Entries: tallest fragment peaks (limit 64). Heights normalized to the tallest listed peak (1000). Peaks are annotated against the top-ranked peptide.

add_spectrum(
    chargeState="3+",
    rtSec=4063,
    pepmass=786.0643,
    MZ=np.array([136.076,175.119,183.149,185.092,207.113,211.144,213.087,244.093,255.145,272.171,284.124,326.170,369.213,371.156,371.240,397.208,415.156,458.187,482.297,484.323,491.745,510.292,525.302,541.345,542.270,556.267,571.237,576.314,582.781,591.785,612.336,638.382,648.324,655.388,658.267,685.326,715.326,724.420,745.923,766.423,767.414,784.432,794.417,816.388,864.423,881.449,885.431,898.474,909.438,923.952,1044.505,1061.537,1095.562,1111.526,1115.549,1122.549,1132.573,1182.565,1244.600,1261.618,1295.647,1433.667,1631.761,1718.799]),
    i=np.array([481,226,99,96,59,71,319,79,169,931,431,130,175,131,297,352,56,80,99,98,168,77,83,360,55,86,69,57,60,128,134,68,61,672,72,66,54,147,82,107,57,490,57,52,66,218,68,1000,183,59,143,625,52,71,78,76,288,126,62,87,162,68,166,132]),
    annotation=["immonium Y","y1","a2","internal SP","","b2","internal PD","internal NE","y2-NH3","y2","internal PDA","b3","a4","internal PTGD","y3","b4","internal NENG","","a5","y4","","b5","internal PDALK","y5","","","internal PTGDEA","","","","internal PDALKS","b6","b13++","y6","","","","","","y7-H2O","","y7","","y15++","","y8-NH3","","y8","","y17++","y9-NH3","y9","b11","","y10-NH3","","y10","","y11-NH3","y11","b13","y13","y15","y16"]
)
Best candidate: IPDALKSPTGDEAYNENGLVPR
Confidence in the match: 0.99
Cleavages seen: 18 of 21
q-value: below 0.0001
Protein match: Delta-aminolevulinic acid dehydratase (KK1_003184, A0A151SQ66)
Location: 164-185
Stretches of unproven order: I1-P2, P8-T9, G10-D11

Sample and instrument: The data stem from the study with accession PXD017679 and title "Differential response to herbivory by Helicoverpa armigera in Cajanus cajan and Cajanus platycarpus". Biological source: Cajanus cajan. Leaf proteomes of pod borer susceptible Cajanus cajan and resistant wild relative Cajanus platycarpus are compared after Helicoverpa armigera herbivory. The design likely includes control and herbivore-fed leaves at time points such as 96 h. For digestion, trypsin was used. Measurements were performed with Q Exactive HF as the instrument.